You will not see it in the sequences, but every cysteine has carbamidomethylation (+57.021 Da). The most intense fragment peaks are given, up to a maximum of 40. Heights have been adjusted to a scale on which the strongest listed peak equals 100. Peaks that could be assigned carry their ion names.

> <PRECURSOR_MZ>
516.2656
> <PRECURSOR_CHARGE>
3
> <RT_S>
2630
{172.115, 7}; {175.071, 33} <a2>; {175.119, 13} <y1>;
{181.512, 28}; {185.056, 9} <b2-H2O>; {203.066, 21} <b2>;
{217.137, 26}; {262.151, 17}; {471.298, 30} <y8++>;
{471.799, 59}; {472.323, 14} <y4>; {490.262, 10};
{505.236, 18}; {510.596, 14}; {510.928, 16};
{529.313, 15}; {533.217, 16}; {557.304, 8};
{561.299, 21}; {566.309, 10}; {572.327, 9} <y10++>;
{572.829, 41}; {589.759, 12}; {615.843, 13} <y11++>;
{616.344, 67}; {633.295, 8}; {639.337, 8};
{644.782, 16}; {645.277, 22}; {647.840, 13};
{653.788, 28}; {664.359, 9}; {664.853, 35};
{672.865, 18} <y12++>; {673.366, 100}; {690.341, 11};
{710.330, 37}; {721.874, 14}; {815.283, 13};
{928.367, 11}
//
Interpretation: DSNSSDVRDVALLR (strong)
Chemical formula: C62H107N21O25; Monoisotopic mass: 1545.7747 Da; Matched intensity: 18%; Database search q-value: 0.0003; From protein: PAS domain-containing protein (CHLRE_10g427850v5, A0A2K3D9L6); Taxon: Chlamydomonas reinhardtii; Observed mass: 1545.775 Da; Order not fixed by the main ion series: D1-S2, S5-D6, V7-V10, A11-L13

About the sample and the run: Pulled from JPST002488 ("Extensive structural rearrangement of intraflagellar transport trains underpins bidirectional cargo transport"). Source organism: Chlamydomonas reinhardtii. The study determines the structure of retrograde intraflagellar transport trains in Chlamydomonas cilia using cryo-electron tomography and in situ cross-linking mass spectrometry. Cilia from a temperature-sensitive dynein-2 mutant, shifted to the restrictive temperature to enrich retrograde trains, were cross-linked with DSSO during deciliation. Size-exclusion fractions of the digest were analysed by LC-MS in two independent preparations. Experimental condition: strain: CC-4422 (dhc1b-3, mt+); genotype: dhc1b-3 temperature-sensitive dynein-2 heavy chain mutant; material: cilia; treatment: 34 °C for 10 hours, in situ DSSO cross-linking; medium: Tris-acetate-phosphate (TAP); extract: DSSO cross-linked peptides, size exclusion chromatography fraction; fraction: SEC B12. Digestion was done with trypsin. The data come from Orbitrap Eclipse.